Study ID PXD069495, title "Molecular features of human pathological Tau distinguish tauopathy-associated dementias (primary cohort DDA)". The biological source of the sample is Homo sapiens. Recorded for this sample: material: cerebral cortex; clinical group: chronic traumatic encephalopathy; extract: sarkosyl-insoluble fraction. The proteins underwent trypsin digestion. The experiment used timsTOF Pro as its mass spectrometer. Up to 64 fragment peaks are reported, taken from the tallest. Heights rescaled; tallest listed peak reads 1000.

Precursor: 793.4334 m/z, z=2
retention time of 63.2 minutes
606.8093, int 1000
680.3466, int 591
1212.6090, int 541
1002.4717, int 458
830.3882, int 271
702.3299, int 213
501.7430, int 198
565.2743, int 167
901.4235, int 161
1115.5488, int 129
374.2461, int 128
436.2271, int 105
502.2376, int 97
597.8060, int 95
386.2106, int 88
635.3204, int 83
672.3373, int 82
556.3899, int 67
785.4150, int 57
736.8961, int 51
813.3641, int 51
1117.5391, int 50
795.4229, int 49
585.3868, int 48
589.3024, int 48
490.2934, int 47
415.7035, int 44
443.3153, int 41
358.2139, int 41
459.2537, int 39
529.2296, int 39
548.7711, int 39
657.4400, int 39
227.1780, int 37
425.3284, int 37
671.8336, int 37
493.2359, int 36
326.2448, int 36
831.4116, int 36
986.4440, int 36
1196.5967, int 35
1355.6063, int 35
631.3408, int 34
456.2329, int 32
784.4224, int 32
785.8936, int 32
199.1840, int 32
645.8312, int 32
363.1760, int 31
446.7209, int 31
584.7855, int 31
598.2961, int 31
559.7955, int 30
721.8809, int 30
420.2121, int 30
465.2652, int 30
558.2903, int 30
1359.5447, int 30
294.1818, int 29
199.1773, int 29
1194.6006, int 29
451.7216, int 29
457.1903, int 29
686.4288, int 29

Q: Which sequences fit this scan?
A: LLFPLTAQHENFR, high, 99%

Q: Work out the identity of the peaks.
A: a2+ 199.1773, b2+ 227.1780, LFP internal 358.2139, b3+ 374.2461, y6++ 415.7035, y3+ 436.2271, y8-NH3++ 493.2359, y8++ 501.7430, y9++ 558.2903, y4+ 565.2743, y10-H2O++ 597.8060, y10-NH3++ 598.2961, y10++ 606.8093, y11-NH3++ 671.8336, y11++ 680.3466, y5+ 702.3299, y12++ 736.8961, parent-H2O++ 784.4224, y6-NH3+ 813.3641, y6+ 830.3882, y7+ 901.4235, y8+ 1002.4717, y9+ 1115.5488, y10-H2O+ 1194.6006, y10+ 1212.6090